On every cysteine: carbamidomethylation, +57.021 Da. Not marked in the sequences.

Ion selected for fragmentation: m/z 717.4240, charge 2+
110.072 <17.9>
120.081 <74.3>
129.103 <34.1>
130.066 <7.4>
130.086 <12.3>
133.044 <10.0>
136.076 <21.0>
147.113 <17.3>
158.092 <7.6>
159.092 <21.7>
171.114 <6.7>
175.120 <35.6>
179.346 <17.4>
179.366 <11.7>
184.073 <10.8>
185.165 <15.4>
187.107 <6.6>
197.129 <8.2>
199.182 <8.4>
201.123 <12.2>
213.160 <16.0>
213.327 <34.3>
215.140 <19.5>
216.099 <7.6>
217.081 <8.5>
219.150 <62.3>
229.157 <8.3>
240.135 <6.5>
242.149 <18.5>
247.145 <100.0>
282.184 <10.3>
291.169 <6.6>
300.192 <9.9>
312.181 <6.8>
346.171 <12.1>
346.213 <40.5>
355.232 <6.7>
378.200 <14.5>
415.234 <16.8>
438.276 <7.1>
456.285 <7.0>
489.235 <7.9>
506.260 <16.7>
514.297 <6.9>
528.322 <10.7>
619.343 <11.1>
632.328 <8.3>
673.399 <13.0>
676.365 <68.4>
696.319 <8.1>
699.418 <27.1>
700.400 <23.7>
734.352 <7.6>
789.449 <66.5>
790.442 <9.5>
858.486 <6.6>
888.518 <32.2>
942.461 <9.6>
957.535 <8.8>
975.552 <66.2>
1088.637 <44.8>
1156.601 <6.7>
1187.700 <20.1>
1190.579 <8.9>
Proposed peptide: VFVLSVLGIQSSGK - medium, 70%; alternatively VFVLSVLGLQSSGK - very low, 30%
Leucine and isoleucine cannot be told apart here.
Precursor neutral mass: 1432.833 Da
Assignments under the best match: Imm-F at 120.08 | y1-H2O at 129.10 | y1-NH3 at 130.09 | y1 at 147.11 | internal LG at 171.11 | internal VL-CO at 185.17 | y2-NH3 at 187.11 | internal LS at 201.12 | internal VL at 213.16 | internal QS at 216.10 | a2 at 219.15 | internal IQ at 242.15 | b2 at 247.15 | internal VLS-H2O at 282.18 | y3 at 291.17 | internal VLS at 300.19 | b3 at 346.21 | y4 at 378.20 | y5-NH3 at 489.24 | y5 at 506.26 | b5-H2O at 528.32 | y6 at 619.34 | y7 at 676.37 | y8 at 789.45 | y9 at 888.52 | y10-H2O at 957.54 | y10 at 975.55 | y11 at 1088.64 | y12 at 1187.70

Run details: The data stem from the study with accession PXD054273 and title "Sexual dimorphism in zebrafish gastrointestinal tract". The sample was obtained from Danio rerio. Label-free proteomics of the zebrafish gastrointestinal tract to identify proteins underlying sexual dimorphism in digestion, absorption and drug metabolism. Sample details: material: gastrointestinal tract. Cleaved with trypsin. Acquisition details: instrument Q Exactive HF, fragmentation HCD.